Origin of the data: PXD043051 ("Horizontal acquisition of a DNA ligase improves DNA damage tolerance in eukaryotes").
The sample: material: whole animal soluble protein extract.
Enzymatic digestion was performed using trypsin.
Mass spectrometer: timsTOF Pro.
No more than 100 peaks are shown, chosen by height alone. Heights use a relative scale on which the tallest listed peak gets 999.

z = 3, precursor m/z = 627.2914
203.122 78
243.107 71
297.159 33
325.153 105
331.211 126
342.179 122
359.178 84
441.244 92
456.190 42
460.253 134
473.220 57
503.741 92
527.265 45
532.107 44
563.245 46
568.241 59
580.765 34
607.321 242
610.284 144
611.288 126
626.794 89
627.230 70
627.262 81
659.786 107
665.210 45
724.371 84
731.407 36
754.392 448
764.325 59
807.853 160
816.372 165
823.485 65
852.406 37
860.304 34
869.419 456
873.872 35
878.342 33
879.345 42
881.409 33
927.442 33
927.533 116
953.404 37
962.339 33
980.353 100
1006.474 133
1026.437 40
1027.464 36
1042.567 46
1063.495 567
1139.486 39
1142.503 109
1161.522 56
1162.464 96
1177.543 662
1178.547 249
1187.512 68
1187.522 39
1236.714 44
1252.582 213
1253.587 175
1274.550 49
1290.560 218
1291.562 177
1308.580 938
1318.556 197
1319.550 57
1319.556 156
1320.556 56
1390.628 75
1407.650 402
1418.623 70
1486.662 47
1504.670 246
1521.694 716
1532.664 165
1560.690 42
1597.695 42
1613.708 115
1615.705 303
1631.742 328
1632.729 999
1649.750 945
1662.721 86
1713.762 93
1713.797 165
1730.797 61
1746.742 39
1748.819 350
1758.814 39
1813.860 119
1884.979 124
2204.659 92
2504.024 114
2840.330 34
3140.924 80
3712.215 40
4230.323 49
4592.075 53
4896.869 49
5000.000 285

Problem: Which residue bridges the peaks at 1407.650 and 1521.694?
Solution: For a gap of 114.044, the match is asparagine (N), with residue mass 114.043.

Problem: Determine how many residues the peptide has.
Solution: 16 amino acid residues.

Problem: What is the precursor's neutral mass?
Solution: A neutral mass of 1878.852 Da follows from (m/z − 1.00728) × 3.

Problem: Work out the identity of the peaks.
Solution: [(331.21, "y3"), (460.25, "y4"), (607.32, "y5"), (754.39, "y6"), (869.42, "y7"), (1006.47, "y8"), (503.74, "y8++"), (1063.50, "y9"), (1177.54, "y10"), (1308.58, "y11"), (1407.65, "y12"), (1521.69, "y13"), (1649.75, "y14"), (1748.82, "y15"), (359.18, "b3"), (473.22, "b4"), (580.77, "y10-NH3++"), (1290.56, "y11-H2O"), (1390.63, "y12-NH3"), (1504.67, "y13-NH3"), (1631.74, "y14-H2O"), (1632.73, "y14-NH3"), (816.37, "y14-H2O++"), (1730.80, "y15-H2O"), (456.19, "b4-NH3"), (203.12, "a2"), (243.11, "int(QN)"), (342.18, "int(VQN)"), (441.24, "int(VQNV)"), (1178.55, "y10 13C"), (1291.56, "y11-H2O 13C")]

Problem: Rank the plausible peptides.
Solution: MVQNVMNGHDFFEGVR
How sure: secure

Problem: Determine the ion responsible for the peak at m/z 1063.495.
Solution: Peak at m/z 1063.495, assigned y9: the last 9 residues (GHDFFEGVR), charge 1+.

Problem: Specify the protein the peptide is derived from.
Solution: 3-hydroxyisobutyryl-CoA hydrolase, mitochondrial (EDS130_LOCUS31440, A0A815NUK0, Adineta ricciae), residues 342 to 357 (shared; other genes: 1).

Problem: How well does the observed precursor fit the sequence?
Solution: The calculated value is m/z 627.2908, and the resulting error is +1.0 ppm.